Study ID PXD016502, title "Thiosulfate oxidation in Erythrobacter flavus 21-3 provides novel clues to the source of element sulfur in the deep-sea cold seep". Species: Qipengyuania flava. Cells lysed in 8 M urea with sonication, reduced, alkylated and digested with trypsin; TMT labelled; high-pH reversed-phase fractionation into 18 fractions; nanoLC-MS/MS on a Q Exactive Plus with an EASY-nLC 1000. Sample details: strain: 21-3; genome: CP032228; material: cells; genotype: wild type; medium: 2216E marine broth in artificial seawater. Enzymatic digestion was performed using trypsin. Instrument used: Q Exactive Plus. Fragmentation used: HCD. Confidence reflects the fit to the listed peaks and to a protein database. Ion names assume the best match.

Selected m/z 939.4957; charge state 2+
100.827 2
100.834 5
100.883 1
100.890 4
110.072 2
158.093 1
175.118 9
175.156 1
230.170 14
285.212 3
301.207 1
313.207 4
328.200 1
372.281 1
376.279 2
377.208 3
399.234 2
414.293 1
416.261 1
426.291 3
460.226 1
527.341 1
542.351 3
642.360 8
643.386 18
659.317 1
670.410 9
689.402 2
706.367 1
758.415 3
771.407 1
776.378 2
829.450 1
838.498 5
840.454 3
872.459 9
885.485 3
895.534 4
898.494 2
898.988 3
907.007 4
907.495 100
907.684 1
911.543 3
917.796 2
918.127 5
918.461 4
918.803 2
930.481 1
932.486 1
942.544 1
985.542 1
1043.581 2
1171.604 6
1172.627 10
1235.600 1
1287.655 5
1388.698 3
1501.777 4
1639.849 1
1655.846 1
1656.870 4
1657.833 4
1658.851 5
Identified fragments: 175.118 -> y_1 +R | 416.261 -> y_4 +AGI | 643.386 -> y_6 +NI | 758.415 -> y_7 +D | 829.450 -> y_8 +A | 942.544 -> y_9 +I | 1043.581 -> y_10 +T | 1172.627 -> y_11 +E | 1287.655 -> y_12 +D | 1388.698 -> y_13 +T | 1501.777 -> y_14 +L | 377.208 -> b_1 +[+229.1629]-M[+15.9949] | 706.367 -> b_4 +LTD | 1235.600 -> b_9 | 158.093 -> y_1-17 | 328.200 -> y_3-17 | 399.234 -> y_4-17 | 426.291 -> b_2-64 | 527.341 -> b_3-64 | 771.407 -> b_5-64 | 872.459 -> b_6-64 | 985.542 -> b_7-64 | 1171.604 -> b_9-64 | 907.495 -> precursor-64^2 | 930.481 -> precursor-18^2 | 230.170 -> intact tag
Top candidate: [+229.1629]-M[+15.9949]LTDETIADNIAGIR 99%
Mods: a TMT 6/10/11-plex tag on the N-terminus and oxidation on M1
Elemental formula: C76[13C]4H137N20[15N]O28S
Theoretical neutral mass: 1876.9767 Da
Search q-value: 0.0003
Protein match: Tyrosine--tRNA ligase (tyrS, A0A3T1CIP8)
Species: Qipengyuania flava
Neutral mass: 1876.977 Da
Order not fixed by the main ion series: N10-I11, A12-I14